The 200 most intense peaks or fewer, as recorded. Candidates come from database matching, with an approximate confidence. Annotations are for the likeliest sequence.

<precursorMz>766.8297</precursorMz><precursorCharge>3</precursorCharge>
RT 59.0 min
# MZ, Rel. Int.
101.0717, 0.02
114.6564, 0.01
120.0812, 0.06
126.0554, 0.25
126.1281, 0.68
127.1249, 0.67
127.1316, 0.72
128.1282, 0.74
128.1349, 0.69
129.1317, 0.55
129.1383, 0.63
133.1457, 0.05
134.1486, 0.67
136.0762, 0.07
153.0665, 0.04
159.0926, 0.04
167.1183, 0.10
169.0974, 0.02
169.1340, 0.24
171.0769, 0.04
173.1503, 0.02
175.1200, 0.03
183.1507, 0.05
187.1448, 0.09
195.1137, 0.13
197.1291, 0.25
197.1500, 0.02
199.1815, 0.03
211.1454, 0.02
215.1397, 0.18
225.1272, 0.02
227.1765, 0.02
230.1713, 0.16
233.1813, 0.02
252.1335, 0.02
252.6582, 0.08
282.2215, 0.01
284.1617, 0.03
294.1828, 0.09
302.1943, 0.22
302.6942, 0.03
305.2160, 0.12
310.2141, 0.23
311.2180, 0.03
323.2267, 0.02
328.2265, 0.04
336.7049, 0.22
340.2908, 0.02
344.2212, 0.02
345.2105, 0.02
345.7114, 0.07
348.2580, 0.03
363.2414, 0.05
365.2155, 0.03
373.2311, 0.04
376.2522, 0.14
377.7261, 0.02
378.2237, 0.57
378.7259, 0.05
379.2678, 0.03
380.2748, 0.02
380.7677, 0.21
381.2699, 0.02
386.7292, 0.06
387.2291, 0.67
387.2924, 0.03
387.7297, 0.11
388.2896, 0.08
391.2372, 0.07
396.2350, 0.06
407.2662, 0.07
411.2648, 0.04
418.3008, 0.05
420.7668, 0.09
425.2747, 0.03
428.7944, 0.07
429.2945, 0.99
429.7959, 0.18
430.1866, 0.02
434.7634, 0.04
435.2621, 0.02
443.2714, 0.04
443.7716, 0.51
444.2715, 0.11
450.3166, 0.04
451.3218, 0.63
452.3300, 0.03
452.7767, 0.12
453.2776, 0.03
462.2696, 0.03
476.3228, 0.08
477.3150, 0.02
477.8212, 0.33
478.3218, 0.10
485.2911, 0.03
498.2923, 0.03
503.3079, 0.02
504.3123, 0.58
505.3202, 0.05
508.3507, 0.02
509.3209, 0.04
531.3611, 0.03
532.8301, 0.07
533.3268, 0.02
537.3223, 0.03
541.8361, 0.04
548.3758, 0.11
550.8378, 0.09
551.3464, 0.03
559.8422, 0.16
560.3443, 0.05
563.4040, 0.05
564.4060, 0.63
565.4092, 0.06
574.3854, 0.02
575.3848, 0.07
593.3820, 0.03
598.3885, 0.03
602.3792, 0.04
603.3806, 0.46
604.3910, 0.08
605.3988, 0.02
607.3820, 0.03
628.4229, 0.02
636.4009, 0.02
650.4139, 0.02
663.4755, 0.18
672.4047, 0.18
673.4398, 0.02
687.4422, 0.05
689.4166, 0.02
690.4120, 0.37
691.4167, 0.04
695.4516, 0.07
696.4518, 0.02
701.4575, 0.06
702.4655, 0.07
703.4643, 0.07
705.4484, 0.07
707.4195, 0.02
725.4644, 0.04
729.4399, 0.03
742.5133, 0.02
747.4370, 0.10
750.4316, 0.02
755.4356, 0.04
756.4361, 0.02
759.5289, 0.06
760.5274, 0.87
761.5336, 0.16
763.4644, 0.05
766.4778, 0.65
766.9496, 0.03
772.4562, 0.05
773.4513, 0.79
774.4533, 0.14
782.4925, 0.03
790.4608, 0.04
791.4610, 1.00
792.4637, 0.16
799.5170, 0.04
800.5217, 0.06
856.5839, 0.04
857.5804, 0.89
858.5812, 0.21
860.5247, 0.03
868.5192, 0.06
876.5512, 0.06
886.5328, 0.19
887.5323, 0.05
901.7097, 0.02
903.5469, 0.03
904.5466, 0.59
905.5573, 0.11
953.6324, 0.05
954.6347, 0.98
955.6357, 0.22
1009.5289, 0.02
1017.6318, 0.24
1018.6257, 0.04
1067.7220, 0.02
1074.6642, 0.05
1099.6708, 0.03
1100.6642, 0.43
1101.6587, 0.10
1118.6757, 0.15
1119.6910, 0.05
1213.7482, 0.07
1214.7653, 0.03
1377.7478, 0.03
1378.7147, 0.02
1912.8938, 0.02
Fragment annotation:
* 451.3218 = y(1)
* 564.4060 = y(2)
* 663.4755 = y(3)
* 760.5274 = y(4)
* 380.7677 = y(4)^2
* 857.5804 = y(5)
* 429.2945 = y(5)^2
* 954.6347 = y(6)
* 477.8212 = y(6)^2
* 1067.7220 = y(7)
* 376.2522 = b(1)
* 504.3123 = b(2)
* 603.3806 = b(3)
* 690.4120 = b(4)
* 791.4610 = b(5)
* 904.5466 = b(6)
* 1017.6318 = b(7)
* 1118.6757 = b(8)
* 742.5133 = y(4)-18
* 672.4047 = b(4)-18
* 773.4513 = b(5)-18
* 886.5328 = b(6)-18
* 1100.6642 = b(8)-18
* 1213.7482 = b(9)-18
* 348.2580 = a(1)
* 575.3848 = a(3)
* 763.4644 = a(5)
* 876.5512 = a(6)
* 167.1183 = int PP-28
* 169.1340 = int PV-28
* 183.1507 = int LP-28
* 187.1448 = int TL-28
* 195.1137 = int PP
* 197.1291 = int PV
* 199.1815 = int LL-28
* 211.1454 = int LP
* 215.1397 = int TL
* 227.1765 = int LL
* 294.1828 = int PPV
* 310.2141 = int PVL
* 328.2265 = int TLL
* 391.2372 = int PPPV
* 407.2662 = int PPVL
* 425.2747 = int TLLP
* 101.0717 = Q immonium
* 305.2160 = whole tag
* 126.1281 = reporter ion
* 127.1249 = reporter ion
* 127.1316 = reporter ion
* 128.1282 = reporter ion
* 128.1349 = reporter ion
* 129.1317 = reporter ion
* 129.1383 = reporter ion
* 133.1457 = reporter ion
* 134.1486 = reporter ion
* 311.2180 = int PVL isotope
* 381.2699 = y(4)^2 isotope
* 429.7959 = y(5)^2 isotope
* 478.3218 = y(6)^2 isotope
* 505.3202 = b(2) isotope
* 565.4092 = y(2) isotope
* 691.4167 = b(4) isotope
* 761.5336 = y(4) isotope
* 774.4533 = b(5)-18 isotope
* 792.4637 = b(5) isotope
* 858.5812 = y(5) isotope
* 887.5323 = b(6)-18 isotope
* 905.5573 = b(6) isotope
* 955.6357 = y(6) isotope
* 1101.6587 = b(8)-18 isotope
Proposed peptide: (tmtpro)-AQVSTLLTLLPPPVLK(tmtpro) (confident, 99%)
Mods: a TMTpro tag on the N-terminus and a TMTpro tag on K16 | Molecular formula: C96[13C]14H190N20[15N]4O27 | Precursor error: +3.9 ppm | Intensity explained: 71% | Backbone bonds with an ion: 15 of 15 | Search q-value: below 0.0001 | Protein match: Trafficking protein particle complex subunit 14 (Trappc14, Q3UTZ3) | Taxon: Mus musculus

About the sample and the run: Species: Mus musculus. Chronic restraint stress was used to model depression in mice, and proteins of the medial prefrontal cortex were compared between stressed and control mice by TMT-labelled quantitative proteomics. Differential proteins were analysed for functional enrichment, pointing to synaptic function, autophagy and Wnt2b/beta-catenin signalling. Recorded for this sample: material: medial prefrontal cortex. Proteolysis: trypsin. The mass spectrometer used for acquisition was Orbitrap Fusion Lumos.